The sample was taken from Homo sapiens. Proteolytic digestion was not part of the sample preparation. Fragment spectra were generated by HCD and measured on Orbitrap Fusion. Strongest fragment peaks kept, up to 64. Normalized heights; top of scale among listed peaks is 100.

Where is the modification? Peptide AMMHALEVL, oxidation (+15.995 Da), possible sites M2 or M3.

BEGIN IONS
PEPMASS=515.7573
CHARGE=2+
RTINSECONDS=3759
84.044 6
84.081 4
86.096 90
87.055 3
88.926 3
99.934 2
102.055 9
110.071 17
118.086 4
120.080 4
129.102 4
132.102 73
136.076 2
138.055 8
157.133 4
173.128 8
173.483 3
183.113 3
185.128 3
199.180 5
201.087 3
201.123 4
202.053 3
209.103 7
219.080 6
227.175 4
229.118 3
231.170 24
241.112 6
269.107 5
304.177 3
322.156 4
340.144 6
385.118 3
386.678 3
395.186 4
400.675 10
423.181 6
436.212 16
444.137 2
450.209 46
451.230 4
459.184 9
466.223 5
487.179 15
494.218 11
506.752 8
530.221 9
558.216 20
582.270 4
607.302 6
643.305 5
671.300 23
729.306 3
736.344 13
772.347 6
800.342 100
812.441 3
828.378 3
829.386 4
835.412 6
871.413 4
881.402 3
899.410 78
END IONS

The location is M2: AM(+15.99)MHALEVL. M2 accounts for b2 at 219.080 and y7 at 812.441, which M3 cannot do.

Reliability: high
Marked peaks: 132.102 [y1] | 231.170 [y2] | 812.441 [y7] | 219.080 [b2] | 487.179 [b4] | 558.216 [b5] | 671.300 [b6] | 800.342 [b7] | 400.675 [b7(2+)] | 899.410 [b8] | 450.209 [b8(2+)] | 423.181 [b4-64] | 494.218 [b5-64] | 607.302 [b6-64] | 736.344 [b7-64] | 835.412 [b8-64] | 881.402 [b8-18] | 459.184 [a4] | 530.221 [a5] | 643.305 [a6] | 772.347 [a7] | 871.413 [a8] | 506.752 [parent-18(2+)] | 157.133 [internal AL-28] | 185.128 [internal AL] | 201.123 [internal EV-28] | 209.103 [internal HA] | 229.118 [internal EV] | 241.112 [internal MH-28] | 269.107 [internal MH] | 340.144 [internal MHA] | 451.230 [internal HALE] | 84.044 [imm E-18] | 86.096 [imm L/I] | 102.055 [imm E] | 110.071 [imm H]